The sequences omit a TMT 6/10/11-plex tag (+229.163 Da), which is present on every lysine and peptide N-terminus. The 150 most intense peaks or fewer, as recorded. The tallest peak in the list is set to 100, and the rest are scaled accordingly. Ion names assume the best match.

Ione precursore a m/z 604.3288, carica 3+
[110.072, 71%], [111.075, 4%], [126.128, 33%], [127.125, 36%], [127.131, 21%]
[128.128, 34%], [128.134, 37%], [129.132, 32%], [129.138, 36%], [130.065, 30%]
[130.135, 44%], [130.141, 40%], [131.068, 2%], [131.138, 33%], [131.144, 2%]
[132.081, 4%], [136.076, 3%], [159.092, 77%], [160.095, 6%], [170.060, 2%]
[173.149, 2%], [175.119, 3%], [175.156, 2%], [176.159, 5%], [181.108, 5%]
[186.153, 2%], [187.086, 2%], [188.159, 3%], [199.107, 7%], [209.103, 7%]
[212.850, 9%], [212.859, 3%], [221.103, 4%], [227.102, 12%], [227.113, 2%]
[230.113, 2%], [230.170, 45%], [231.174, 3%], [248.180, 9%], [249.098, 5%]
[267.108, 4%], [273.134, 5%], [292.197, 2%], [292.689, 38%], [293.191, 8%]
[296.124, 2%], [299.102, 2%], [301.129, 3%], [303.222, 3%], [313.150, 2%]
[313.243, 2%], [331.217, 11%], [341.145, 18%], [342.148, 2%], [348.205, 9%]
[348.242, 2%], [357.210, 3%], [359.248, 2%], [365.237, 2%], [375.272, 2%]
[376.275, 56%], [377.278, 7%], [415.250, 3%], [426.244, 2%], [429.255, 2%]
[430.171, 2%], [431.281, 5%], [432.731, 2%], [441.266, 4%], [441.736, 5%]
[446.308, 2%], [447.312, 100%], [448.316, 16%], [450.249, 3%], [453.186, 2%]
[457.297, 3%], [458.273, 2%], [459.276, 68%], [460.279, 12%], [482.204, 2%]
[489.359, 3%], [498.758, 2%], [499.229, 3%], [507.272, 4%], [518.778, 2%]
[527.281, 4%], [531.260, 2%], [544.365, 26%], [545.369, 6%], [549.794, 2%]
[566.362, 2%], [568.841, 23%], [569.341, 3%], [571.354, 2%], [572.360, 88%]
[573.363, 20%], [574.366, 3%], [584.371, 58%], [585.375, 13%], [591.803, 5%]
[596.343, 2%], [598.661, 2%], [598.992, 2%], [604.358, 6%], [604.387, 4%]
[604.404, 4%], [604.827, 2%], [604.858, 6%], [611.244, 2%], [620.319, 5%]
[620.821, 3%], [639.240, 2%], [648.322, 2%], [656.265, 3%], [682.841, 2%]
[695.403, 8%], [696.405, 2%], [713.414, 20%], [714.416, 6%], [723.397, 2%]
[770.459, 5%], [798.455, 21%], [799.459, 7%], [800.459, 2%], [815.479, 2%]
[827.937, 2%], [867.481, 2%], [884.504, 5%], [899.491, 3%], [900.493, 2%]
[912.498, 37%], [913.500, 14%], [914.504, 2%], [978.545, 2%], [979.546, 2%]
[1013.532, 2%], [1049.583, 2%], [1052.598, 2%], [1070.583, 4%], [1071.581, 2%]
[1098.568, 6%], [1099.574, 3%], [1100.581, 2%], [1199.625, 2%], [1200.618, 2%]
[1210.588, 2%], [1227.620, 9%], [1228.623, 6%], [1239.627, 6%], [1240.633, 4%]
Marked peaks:
447.312 y2
572.360 b3
159.092 Imm-W
110.072 Imm-H
459.276 b2
584.371 y3
376.275 y1
230.170 whole tag
130.135 tag reporter
130.141 tag reporter
292.689 y3^2+
912.498 b6
128.134 tag reporter
129.138 tag reporter
127.125 tag reporter
128.128 tag reporter
131.138 tag reporter
126.128 tag reporter
129.132 tag reporter
544.365 a3
127.131 tag reporter
798.455 b5
573.363 b3 iso1
713.414 y4
341.145 int. PEN
448.316 y2 iso1
913.500 b6 iso1
585.375 y3 iso1
460.279 b2 iso1
227.102 int. PE
331.217 b1
348.205 y4-H2O^2+
1227.620 b8
293.191 y3^2+ iso1
695.403 y4-H2O
209.103 int. HA
799.459 b5 iso1
199.107 int. PE-CO
377.278 y1 iso1
1228.623 b8 iso1
545.369 a3 iso1
160.095 Imm-W iso1
714.416 y4 iso1
1098.568 b7
1239.627 y8
431.281 a2
273.134 int. NW-CO
884.504 a6
441.736 y5-NH3^2+
770.459 a5
249.098 int. EH-H2O
620.319 y8^2+
181.108 int. HA-CO
267.108 int. EH
507.272 y6^2+
111.075 Imm-H iso1
1070.583 a7
441.266 b2-H2O
1240.633 y8 iso1
450.249 y5^2+
1099.574 b7 iso1
574.366 b3 iso2
357.210 y4^2+
620.821 y8^2+ iso1
303.222 a1
899.491 y5
301.129 int. NW
231.174 whole tag iso1
656.265 int. PENWE
598.661 precursor-NH3^3+
342.148 int. PEN iso1
1071.581 a7 iso1
1199.625 a8
914.504 b6 iso2
682.841 b9^2+
131.144 tag reporter
696.405 y4-H2O iso1
498.758 y6-NH3^2+
430.171 int. ENW
900.493 y5 iso1
566.362 y3-H2O
800.459 b5 iso2
359.248 y1-NH3
1013.532 y6
598.992 precursor-NH3^3+ iso1
453.186 int. WEH
1100.581 b7 iso2
1200.618 a8 iso1
1210.588 b8-NH3
Likeliest peptide: TQIPENWEHAK [0.99]
Modified residues: only the fixed ones | Elemental formula: C76[13C]8H129N19[15N]2O23 | Theoretical neutral mass: 1809.9779 Da | Mass error: -7.4 ppm | Share of listed intensity explained: 87% | Cleavages seen: 9 of 10 | Measured neutral mass: 1809.965 Da

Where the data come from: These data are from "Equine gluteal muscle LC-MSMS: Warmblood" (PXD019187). The sample material stems from Equus caballus. Conditions of this sample: strain: Warmblood; material: gluteus medius muscle; mixed groups: myofibrillar myopathy and control horses in one TMT10 set; extract: RIPA buffer protein extract, tryptic peptides. The proteins underwent trypsin digestion. Analysis was carried out on Q Exactive HF.